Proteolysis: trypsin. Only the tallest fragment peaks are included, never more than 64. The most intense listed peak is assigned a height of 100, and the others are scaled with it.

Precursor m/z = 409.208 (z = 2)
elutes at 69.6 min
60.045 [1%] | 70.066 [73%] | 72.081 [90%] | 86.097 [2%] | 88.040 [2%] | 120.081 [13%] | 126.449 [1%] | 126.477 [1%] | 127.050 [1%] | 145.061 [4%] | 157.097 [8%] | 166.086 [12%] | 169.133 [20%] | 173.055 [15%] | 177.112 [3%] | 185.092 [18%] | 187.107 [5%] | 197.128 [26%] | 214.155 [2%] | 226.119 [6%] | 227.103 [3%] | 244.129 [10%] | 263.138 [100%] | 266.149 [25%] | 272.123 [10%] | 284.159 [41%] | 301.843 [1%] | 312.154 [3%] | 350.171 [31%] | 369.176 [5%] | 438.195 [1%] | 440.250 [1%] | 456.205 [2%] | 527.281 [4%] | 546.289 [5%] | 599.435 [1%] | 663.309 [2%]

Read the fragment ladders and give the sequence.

The precursor m/z of 409.208 at charge 2+ translates to a neutral mass of 816.401 Da.

From the C-terminus, the y series, with water plus one proton (19.018) as its origin:
y1 166.086: +147.068 = F
y2 263.138: +97.052 = P
y3 350.171: +87.033 = S
y5 546.289: +196.118 = a gap that may be P + V (this step gives no order)
Final y -> MH+: 271.12 = a gap that may be D + R (this step gives no order)

b series, read from the N-terminus, beginning at a proton (1.007):
b2 173.055: +172.048 = a gap that may be D + G (this step gives no order)
b3 272.123: +99.068 = V
b4 369.176: +97.053 = P

Joining the ladders at b 369.176 and y 350.171: 99.07 = V

These steps get as far as <gap 172.048>VPVSPF, leaving the gaps open.

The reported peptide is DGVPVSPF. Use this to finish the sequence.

DG weighs 172.048, for the gap of 172.048.
Calculated mass 816.402 Da; observed 816.401 Da.

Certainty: 0.99
Identified fragments:
mz,ion
166.086,y1
263.138,y2
350.171,y3
546.289,y5
173.055,b2
272.123,b3
369.176,b4
88.040,a1
145.061,a2
244.129,a3
157.097,internal GV
169.133,internal VP-28
185.092,internal SP
187.107,internal VS
197.128,internal VP
266.149,internal PVS-18
284.159,internal PVS
60.045,immonium S
70.066,immonium P
72.081,immonium V
120.081,immonium F